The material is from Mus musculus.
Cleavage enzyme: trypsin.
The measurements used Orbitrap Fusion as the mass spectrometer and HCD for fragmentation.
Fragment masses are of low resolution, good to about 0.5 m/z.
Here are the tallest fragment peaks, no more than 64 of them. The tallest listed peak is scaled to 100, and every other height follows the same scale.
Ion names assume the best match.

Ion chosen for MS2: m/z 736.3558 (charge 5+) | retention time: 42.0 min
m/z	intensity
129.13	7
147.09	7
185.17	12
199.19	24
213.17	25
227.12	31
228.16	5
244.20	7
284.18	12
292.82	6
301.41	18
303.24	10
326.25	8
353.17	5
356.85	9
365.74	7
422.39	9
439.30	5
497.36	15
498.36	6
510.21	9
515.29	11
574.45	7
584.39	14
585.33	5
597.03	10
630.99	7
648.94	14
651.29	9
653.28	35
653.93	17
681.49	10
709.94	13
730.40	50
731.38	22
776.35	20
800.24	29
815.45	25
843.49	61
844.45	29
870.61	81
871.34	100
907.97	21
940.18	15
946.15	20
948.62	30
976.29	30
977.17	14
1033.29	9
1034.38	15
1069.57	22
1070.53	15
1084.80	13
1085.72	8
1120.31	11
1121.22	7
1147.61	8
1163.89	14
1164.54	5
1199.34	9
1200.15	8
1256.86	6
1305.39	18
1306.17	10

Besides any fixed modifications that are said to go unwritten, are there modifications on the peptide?
Nope.

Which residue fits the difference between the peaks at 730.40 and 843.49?
Observed difference: 113.09. Matching residue: leucine or isoleucine (L/I). Residue mass: 113.08.

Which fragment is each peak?
147.09 y(1) +K
244.20 y(2) +P
497.36 y(5) +PVG
681.49 y(7) +AL
597.03 y(12)(2+)
976.29 y(19)(2+)
651.29 y(19)(3+)
1033.29 y(20)(2+) +N
1084.80 y(21)(2+) +C
1120.31 y(22)(2+) +A
1163.89 y(23)(2+) +S
776.35 y(23)(3+)
1199.34 y(24)(2+) +A
1256.86 y(25)(2+) +D
1305.39 y(26)(2+) +P
870.61 y(26)(3+)
946.15 y(28)(3+) +PE
515.29 b(4)
730.40 b(6) +SQ
365.74 b(6)(2+)
843.49 b(7) +L
422.39 b(7)(2+)
1069.57 b(9) +PE
284.18 y(3)-17
815.45 a(7)
731.38 b(6) isotope
844.45 b(7) isotope
1070.53 b(9) isotope

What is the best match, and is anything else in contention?
RTEQSQLPEPDASACNPSSSREDSSHSLALPVGPK
Assignment confidence: near certain

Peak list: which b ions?
b4, b6, b7 and b9.

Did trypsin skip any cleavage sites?
2 missed, following R1 and R21.

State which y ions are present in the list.
y1, y2, y5, y7, y12, y19, y20, y21, y22, y23, y24, y25, y26 and y28.

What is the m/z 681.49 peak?
You are looking at y(7) at m/z 681.49, which corresponds to the last 7 residues (ALPVGPK), charge 1+.